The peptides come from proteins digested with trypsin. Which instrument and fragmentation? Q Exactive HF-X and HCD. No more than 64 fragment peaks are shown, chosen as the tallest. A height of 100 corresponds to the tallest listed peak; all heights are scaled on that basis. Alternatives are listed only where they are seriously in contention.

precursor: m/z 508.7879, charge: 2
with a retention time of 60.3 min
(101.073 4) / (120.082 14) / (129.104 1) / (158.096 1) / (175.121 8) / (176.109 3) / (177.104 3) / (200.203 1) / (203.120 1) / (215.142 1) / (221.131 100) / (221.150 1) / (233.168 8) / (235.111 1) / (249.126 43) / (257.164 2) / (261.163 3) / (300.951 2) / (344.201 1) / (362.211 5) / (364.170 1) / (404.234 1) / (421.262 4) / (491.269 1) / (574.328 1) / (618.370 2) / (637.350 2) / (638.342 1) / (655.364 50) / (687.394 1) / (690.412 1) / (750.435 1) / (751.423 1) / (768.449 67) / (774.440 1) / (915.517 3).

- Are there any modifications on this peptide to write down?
  No modifications to list.

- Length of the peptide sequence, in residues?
  Length: 8 residues.

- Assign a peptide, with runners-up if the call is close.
  TFLFSFVR
Reliability: 0.99

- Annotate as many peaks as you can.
  y1 +R at 175.121, y3 +FV at 421.262, y5 +FS at 655.364, y6 +L at 768.449, y7 +F at 915.517, b2 +TF at 249.126, b3 +L at 362.211, y1-NH3 at 158.096, y2-NH3 at 257.164, y3-NH3 at 404.234, y5-H2O at 637.350, y5-NH3 at 638.342, y6-H2O at 750.435, y6-NH3 at 751.423, b3-H2O at 344.201, b4-H2O at 491.269, a2 at 221.131, FL-CO internal at 233.168, FS internal at 235.111, FL internal at 261.163, immonium F at 120.082

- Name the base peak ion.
  For m/z 221.131, the assignment is a2: the first 2 residues (TF), charge 1+, minus CO.

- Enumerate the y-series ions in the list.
  y1, y3, y5, y6 and y7.